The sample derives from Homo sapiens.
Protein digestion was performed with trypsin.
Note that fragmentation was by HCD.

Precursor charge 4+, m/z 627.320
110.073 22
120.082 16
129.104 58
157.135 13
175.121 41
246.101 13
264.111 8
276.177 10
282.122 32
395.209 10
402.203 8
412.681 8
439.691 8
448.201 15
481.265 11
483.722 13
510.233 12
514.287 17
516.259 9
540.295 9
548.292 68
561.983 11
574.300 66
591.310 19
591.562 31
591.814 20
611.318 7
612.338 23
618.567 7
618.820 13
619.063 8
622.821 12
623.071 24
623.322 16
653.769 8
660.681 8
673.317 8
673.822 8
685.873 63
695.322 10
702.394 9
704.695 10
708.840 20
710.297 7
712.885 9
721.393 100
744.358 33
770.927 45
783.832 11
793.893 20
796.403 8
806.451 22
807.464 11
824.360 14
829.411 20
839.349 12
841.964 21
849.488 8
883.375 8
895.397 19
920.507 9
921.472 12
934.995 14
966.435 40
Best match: GSHLDQGEAAVAFKPTSNRHIDR 90%
Modifications: none
Formula: C106H168N36O35
Explained intensity: 65%
Cleavages seen: 15 of 22
Species: Homo sapiens
Fragment ions:
| m/z | ion |
|---|---|
| 110.073 | imm. H |
| 120.082 | imm. F |
| 175.121 | y1 |
| 264.111 | b3-H2O |
| 282.122 | b3 |
| 395.209 | b4 |
| 412.681 | b8^2 |
| 439.691 | b9-NH3^2 |
| 448.201 | b9^2 |
| 481.265 | y12^3 |
| 483.722 | b10^2 |
| 510.233 | b5 |
| 514.287 | y13^3 |
| 540.295 | y4 |
| 548.292 | y9^2 |
| 591.310 | y21^4 |
| 591.562 | y21^4 iso1 |
| 591.814 | y21^4 iso2 |
| 612.338 | y10^2 |
| 622.821 | prec-H2O^4 |
| 623.071 | prec-NH3^4 |
| 623.322 | prec-NH3^4 iso1 |
| 685.873 | y11^2 |
| 695.322 | b7 |
| 704.695 | y19^3 |
| 712.885 | y12-NH3^2 |
| 721.393 | y12^2 |
| 770.927 | y13^2 |
| 796.403 | b16-H2O^2 |
| 806.451 | y14^2 |
| 824.360 | b8 |
| 841.964 | y15^2 |
| 895.397 | b9 |
| 934.995 | y17^2 |
| 966.435 | b10 |